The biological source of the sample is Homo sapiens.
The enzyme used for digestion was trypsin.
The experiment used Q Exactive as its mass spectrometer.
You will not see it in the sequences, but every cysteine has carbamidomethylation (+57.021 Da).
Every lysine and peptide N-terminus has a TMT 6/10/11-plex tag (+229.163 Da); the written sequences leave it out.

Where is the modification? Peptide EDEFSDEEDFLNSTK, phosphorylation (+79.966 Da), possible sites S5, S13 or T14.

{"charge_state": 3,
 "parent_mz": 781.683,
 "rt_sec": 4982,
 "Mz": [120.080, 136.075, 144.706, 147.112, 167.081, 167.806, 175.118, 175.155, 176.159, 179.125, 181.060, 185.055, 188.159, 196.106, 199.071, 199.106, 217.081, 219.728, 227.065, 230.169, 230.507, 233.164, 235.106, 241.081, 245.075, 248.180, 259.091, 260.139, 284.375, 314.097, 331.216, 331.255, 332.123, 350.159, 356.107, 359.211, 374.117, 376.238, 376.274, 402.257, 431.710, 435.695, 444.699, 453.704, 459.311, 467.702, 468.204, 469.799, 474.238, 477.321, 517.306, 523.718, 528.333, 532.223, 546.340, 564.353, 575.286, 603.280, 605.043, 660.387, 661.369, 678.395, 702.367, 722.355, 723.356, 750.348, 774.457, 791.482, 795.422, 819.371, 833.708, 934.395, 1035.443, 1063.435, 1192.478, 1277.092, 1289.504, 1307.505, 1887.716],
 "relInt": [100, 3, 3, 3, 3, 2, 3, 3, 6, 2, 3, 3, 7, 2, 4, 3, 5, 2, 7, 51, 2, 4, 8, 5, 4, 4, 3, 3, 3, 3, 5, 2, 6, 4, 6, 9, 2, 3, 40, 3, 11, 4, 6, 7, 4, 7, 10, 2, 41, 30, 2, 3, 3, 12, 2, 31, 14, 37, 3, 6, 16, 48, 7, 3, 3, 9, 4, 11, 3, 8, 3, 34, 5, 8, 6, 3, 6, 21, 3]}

With the modification at S5, the peptide reads EDEFS[Phospho]DEEDFLNSTK. On the basis of y3 at 564.353, y4 at 678.395 and y5 at 791.482, the site that fits is S5, not S13. Placement on S5 fits y2 at 477.321, y3 at 564.353 and y4 at 678.395; placement on T14 does not.

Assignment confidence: very high
Fragment matches: 376.274 = y1; 477.321 = y2; 564.353 = y3; 678.395 = y4; 791.482 = y5; 359.211 = b1; 474.238 = b2; 603.280 = b3; 750.348 = b4; 459.311 = y2-H2O; 546.340 = y3-H2O; 660.387 = y4-H2O; 661.369 = y4-NH3; 774.457 = y5-NH3; 819.371 = b5-H3PO4; 934.395 = b6-H3PO4; 1063.435 = b7-H3PO4; 1192.478 = b8-H3PO4; 1307.505 = b9-H3PO4; 331.216 = a1; 575.286 = a3; 722.355 = a4; 217.081 = int DE-CO; 227.065 = int DE-H2O; 241.081 = int EE-H2O; 245.075 = int DE; 259.091 = int EE; 356.107 = int DEE-H2O; 374.117 = int DEE; 120.080 = imm. F; 230.169 = cleaved tag